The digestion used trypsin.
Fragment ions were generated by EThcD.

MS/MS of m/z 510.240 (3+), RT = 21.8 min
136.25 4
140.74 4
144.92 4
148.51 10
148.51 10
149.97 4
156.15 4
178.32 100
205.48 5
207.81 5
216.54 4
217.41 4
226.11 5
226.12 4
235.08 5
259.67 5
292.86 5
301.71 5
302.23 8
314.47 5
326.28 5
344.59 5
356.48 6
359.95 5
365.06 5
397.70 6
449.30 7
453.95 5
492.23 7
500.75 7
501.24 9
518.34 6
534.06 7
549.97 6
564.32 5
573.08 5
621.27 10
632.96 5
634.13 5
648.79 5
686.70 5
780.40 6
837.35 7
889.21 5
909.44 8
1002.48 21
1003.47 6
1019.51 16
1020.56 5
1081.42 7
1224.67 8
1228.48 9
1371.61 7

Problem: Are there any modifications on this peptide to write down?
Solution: No, nothing to report.

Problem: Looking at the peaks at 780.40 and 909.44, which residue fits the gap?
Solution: The separation is 129.04, consistent with glutamate (E) at residue mass 129.04.

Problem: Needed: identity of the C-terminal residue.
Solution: Arginine, written R.

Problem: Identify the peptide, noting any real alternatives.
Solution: KRFDESEEFADR (confident)

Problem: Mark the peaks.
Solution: 492.23 (z(4)), 621.27 (z(5)), 837.35 (z(7)), 1081.42 (z(9)), 1228.48 (z(10)), 302.23 (c(2)), 449.30 (c(3)), 564.32 (c(4)), 780.40 (c(6)), 909.44 (c(7)), 1371.61 (c(11))

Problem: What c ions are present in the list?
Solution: c2, c3, c4, c6, c7 and c11.